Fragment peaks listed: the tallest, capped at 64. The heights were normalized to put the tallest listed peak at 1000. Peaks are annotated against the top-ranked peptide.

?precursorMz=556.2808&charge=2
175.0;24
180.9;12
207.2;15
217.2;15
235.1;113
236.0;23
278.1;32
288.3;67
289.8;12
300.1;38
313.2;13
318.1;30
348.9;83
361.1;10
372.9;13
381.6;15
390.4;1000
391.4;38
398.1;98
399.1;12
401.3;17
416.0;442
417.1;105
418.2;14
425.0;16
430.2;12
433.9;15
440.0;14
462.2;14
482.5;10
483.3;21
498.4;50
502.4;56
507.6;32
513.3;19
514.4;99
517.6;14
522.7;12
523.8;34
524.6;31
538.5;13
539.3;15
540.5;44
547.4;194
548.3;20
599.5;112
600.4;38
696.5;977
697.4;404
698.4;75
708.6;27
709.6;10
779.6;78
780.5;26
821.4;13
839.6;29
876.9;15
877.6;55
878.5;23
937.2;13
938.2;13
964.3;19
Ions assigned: [(288.3, "y2"), (502.4, "y4"), (599.5, "y5"), (696.5, "y6"), (348.9, "y6(2+)"), (877.6, "y7"), (235.1, "b2"), (416.0, "b3"), (779.6, "y7-H3PO4"), (390.4, "y7-H3PO4(2+)"), (318.1, "b3-H3PO4"), (398.1, "b3-H2O"), (839.6, "b8-H3PO4"), (547.4, "p-H2O(2+)"), (399.1, "b3-H2O M+1"), (417.1, "b3 M+1"), (600.4, "y5 M+1"), (697.4, "y6 M+1"), (780.5, "y7-H3PO4 M+1"), (878.5, "y7 M+1")]
Proposed peptide: FST[Phospho]PPTILR
Match probability: 0.98
Modified residues: phosphorylation on T3
Elemental formula: C48H79N12O16P
Monoisotopic mass: 1110.5475 Da
Source protein: Mybl1 protein (Mybl1, Q3ZB50)
Protein's organism: Mus musculus
Observed mass: 1110.547 Da
Order not shown by the fragments: F1-S2, T6-I7, L8-R9

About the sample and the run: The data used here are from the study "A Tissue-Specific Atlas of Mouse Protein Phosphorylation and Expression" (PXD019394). Sample source (organism): Mus musculus. The sample: run type: fraction series; material: testis; extract: phosphopeptides, SCX-IMAC enrichment; fraction: 4. Protease used: trypsin. Tandem mass spectra were obtained on LTQ Orbitrap by means of CID fragmentation. MS2 resolution: low (0.5 m/z tolerance).